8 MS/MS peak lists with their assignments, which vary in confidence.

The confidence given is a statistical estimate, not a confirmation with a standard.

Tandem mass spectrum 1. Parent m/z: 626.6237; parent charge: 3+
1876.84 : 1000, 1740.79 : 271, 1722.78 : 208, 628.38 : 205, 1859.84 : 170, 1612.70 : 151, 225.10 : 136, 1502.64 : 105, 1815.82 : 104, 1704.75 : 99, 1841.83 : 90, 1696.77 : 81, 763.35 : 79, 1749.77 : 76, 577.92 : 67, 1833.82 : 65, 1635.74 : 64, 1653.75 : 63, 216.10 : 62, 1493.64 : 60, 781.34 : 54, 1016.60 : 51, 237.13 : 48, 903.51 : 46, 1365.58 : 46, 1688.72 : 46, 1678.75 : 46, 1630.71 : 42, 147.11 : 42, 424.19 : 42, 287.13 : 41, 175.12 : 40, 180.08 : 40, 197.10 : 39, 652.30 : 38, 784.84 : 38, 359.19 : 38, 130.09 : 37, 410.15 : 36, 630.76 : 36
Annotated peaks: [(130.09, "y1-NH3"), (147.11, "y1"), (197.10, "a2"), (225.10, "b2"), (287.13, "int(SQA)"), (359.19, "y3-NH3"), (410.15, "b7++"), (424.19, "b4"), (630.76, "b11++"), (652.30, "b6"), (763.35, "y13++"), (1502.64, "b13"), (1612.70, "b14-H2O"), (1630.71, "b14"), (1635.74, "y14-H2O"), (1653.75, "y14"), (1722.78, "y15-H2O"), (1740.79, "y15")]
Leading candidate: HSQAVEELAEQLEQTK, carrying a calcium ion in place of two protons (+37.947 Da) at an undetermined site
Estimated probability: 90%
Other possibilities: none in contention

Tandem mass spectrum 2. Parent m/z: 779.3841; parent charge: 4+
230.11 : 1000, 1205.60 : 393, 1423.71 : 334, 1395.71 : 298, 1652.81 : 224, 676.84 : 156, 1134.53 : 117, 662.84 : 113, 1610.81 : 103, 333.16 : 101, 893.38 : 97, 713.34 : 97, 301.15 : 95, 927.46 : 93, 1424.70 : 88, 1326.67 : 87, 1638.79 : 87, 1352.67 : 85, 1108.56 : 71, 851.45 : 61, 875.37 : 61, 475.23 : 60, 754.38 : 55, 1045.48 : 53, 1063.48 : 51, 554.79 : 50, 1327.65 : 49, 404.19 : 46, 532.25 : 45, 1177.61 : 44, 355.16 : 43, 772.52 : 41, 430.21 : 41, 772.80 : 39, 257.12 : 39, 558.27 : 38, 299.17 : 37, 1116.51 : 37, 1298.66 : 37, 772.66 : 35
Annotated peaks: [(230.11, "y2"), (257.12, "int(GQA)"), (299.17, "int(GIGA)"), (301.15, "y3"), (333.16, "b3"), (355.16, "int(PGAE)"), (404.19, "b4"), (430.21, "y4-H2O"), (475.23, "b5"), (558.27, "b6-H2O"), (875.37, "b9-H2O"), (893.38, "b9"), (1045.48, "b11-H2O"), (1063.48, "b11"), (1116.51, "b12-H2O"), (1134.53, "b12"), (1205.60, "b25++"), (1638.79, "b18-H2O"), (1652.81, "y16")]
Leading candidate: FGQAATMEGIGAIGGTPPAFNRPAPGAEFAPN
Estimated probability: 90%
Other possibilities: none in contention

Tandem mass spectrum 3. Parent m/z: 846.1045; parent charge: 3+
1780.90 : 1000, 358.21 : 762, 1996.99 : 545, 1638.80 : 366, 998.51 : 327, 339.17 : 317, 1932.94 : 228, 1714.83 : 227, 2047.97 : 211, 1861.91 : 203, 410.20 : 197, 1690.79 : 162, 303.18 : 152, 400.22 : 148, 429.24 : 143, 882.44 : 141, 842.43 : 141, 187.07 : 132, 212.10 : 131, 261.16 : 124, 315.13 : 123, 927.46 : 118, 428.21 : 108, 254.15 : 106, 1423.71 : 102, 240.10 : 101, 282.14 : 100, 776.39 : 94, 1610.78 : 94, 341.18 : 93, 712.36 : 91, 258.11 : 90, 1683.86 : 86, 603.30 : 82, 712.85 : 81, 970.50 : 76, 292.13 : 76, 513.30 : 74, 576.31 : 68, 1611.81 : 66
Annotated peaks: [(187.07, "b2"), (212.10, "int(PN)"), (240.10, "int(GAE-H2O)"), (258.11, "int(GAE)"), (261.16, "y2"), (282.14, "b3-H2O"), (339.17, "b4-H2O"), (341.18, "y3-NH3"), (358.21, "y3"), (400.22, "a5"), (410.20, "b5-H2O"), (428.21, "b5"), (429.24, "y4"), (576.31, "y5"), (776.39, "y7"), (842.43, "y16++"), (882.44, "y17-NH3++"), (998.51, "y20++"), (1683.86, "y16"), (1780.90, "y17")]
Leading candidate: EGIGAIGGTPPAFNRPAPGAEFAPNK
Estimated probability: 90%
Other possibilities: none in contention

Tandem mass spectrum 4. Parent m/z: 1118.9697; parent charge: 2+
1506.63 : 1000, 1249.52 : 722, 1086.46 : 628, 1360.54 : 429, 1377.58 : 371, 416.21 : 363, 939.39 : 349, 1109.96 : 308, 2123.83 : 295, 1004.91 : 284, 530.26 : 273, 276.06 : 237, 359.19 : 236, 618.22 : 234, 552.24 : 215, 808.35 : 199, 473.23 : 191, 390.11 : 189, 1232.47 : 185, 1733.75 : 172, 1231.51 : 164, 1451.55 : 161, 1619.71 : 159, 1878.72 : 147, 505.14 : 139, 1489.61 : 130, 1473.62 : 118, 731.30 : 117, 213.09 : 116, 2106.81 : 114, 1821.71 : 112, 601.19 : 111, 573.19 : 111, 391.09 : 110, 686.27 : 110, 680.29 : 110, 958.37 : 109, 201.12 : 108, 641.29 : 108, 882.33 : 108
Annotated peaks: no assignments
Leading candidate: no peptide assigned

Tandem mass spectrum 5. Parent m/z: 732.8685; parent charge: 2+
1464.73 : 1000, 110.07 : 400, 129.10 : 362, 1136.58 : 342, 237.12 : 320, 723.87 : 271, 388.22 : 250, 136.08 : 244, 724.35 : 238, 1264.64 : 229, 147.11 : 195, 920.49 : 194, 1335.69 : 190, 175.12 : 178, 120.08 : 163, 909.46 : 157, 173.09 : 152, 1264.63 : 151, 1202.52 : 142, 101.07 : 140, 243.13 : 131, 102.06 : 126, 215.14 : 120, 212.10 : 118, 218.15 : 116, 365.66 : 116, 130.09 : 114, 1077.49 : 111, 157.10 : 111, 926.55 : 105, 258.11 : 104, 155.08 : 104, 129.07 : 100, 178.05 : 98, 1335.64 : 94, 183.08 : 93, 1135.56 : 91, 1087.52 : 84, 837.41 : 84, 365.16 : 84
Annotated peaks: [(102.06, "a1"), (129.10, "y1-H2O"), (130.09, "y1-NH3"), (147.11, "y1"), (173.09, "a2"), (183.08, "b2-H2O"), (258.11, "b3"), (388.22, "y4"), (723.87, "prec-H2O++"), (724.35, "prec-NH3++"), (909.46, "y9"), (1136.58, "y12"), (1264.64, "y14"), (1335.69, "y15"), (1464.73, "prec")]
Leading candidate: EAGAGGLSIAVEGPSK with a sodium ion in place of a proton (+21.982 Da) (unlocalised)
Estimated probability: 40%
Other possibilities: none in contention

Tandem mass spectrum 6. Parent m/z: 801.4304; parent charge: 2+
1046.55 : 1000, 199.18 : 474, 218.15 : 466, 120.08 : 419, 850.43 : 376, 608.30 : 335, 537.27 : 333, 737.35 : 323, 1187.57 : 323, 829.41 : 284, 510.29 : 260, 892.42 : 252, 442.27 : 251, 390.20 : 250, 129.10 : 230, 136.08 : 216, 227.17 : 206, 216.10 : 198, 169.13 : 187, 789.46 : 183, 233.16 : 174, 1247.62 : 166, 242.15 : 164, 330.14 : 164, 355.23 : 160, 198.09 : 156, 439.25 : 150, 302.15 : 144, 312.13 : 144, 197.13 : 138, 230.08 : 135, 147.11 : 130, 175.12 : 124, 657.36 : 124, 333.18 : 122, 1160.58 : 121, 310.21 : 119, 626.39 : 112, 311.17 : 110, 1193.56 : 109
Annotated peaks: [(120.08, "F immonium"), (129.10, "y1-H2O"), (147.11, "y1"), (169.13, "int(PV-CO)"), (197.13, "int(PV)"), (198.09, "int(QS-H2O)"), (199.18, "a2"), (216.10, "int(QS)"), (218.15, "y2"), (227.17, "b2"), (242.15, "int(LQ)"), (310.21, "int(PVL)"), (311.17, "int(NPV)"), (312.13, "int(QSN-H2O)"), (330.14, "int(QSN)"), (333.18, "y3"), (355.23, "b3"), (390.20, "y4"), (439.25, "int(PVLE)"), (510.29, "int(PVLEA)"), (537.27, "y5"), (608.30, "y6"), (657.36, "int(PVLEAF)"), (737.35, "y7"), (850.43, "y8"), (1046.55, "y10"), (1160.58, "y11"), (1247.62, "y12")]
Leading candidate: LLQSNPVLEAFGN(deam)AK
Estimated probability: 99%
Other possibilities: none in contention

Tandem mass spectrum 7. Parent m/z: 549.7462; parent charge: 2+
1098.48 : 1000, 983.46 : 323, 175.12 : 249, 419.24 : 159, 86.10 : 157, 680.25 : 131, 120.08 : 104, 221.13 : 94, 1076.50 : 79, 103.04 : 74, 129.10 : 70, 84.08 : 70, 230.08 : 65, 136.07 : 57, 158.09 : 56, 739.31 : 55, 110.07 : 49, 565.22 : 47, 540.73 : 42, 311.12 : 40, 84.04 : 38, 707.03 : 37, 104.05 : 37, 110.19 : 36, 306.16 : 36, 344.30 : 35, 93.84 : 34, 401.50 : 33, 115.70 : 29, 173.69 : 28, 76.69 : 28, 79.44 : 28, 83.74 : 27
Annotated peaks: [(86.10, "L/I immonium"), (104.05, "M immonium"), (158.09, "y1-NH3"), (175.12, "y1"), (230.08, "b2"), (306.16, "y2"), (419.24, "y3"), (565.22, "b5"), (680.25, "b6"), (739.31, "y6-NH3"), (983.46, "y8"), (1098.48, "prec")]
Leading candidate: DNLAEDIMR, carrying a sodium ion in place of a proton (+21.982 Da) at an undetermined site
Estimated probability: 90%
Other possibilities: none in contention

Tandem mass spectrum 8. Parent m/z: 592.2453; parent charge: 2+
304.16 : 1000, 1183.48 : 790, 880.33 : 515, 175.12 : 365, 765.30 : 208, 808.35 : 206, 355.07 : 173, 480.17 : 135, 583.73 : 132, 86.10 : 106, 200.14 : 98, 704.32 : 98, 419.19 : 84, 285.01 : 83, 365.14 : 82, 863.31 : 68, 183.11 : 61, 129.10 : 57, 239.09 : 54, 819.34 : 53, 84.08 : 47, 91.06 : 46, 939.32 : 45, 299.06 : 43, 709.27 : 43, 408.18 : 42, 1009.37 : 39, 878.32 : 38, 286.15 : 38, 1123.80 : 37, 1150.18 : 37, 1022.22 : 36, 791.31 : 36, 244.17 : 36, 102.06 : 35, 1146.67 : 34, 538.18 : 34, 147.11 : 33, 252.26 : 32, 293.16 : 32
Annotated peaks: [(86.10, "L/I immonium"), (102.06, "E immonium"), (175.12, "y1"), (200.14, "a2"), (286.15, "y2-H2O"), (304.16, "y2"), (365.14, "b3"), (419.19, "y3"), (480.17, "b4"), (583.73, "prec-NH3++"), (704.32, "y6"), (765.30, "b7"), (819.34, "y7"), (863.31, "b8-NH3"), (880.33, "b8"), (939.32, "y8-NH3"), (1009.37, "b9"), (1183.48, "prec")]
Leading candidate: NLDDGIDDER + a sodium ion in place of a proton (+21.982 Da) (site open)
Estimated probability: 90%
Other possibilities: none in contention

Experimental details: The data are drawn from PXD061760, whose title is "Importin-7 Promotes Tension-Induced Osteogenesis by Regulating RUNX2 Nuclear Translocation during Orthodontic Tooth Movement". Species of origin: Rattus norvegicus. Digested with trypsin. Measured on Q Exactive. Fragment m/z values are singly charged equivalents where a charge could be assigned, and as recorded otherwise.